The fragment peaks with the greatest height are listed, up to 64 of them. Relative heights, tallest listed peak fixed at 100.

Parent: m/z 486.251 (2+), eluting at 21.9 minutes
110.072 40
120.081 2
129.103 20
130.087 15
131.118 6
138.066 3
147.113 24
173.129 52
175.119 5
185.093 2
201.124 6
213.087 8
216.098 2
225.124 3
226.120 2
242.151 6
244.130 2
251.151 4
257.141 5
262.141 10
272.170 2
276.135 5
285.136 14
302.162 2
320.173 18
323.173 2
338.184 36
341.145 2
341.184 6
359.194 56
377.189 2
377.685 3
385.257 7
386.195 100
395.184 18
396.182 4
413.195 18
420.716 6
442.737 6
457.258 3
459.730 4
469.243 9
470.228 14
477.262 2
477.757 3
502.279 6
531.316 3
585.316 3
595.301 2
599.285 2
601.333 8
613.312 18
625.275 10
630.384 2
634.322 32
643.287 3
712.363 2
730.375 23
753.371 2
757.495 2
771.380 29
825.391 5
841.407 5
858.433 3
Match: SLHFQPDK (0.99)
Calculated mass: 970.4872 Da | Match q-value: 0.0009 | Measured neutral mass: 970.487 Da | Residues the ladder does not order: none
Explained peaks:
* 110.07 = imm H
* 120.08 = imm F
* 129.10 = y1-18
* 130.09 = y1-17
* 147.11 = y1
* 173.13 = a2
* 185.09 = internal PD-28
* 201.12 = b2
* 213.09 = internal PD
* 226.12 = internal QP
* 244.13 = y4(2+)
* 251.15 = internal LH
* 257.14 = internal HF-28
* 262.14 = y2
* 276.14 = internal FQ
* 285.14 = internal HF
* 320.17 = b3-18
* 338.18 = b3
* 341.15 = internal QPD
* 341.18 = y3-18
* 359.19 = y3
* 377.19 = y6-18(2+)
* 377.69 = y6-17(2+)
* 386.20 = y6(2+)
* 413.20 = b7(2+)
* 442.74 = y7(2+)
* 469.24 = y4-18
* 470.23 = y4-17
* 585.32 = a5
* 595.30 = b5-18
* 613.31 = b5
* 634.32 = y5
* 753.37 = y6-18
* 771.38 = y6
* 825.39 = b7

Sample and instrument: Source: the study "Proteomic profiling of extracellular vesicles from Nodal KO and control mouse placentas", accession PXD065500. Sample source (organism): Mus musculus. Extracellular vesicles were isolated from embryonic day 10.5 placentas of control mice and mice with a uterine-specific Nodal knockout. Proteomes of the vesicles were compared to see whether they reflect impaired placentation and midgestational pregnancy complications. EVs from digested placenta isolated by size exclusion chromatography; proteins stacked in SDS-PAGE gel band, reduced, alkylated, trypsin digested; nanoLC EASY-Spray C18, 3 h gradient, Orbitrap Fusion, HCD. Sample details: material: placental extracellular vesicles; time: embryonic day 10.5; extract: size exclusion chromatography EVs, gel band. The enzyme used for digestion was trypsin. Instrument used: Orbitrap Fusion.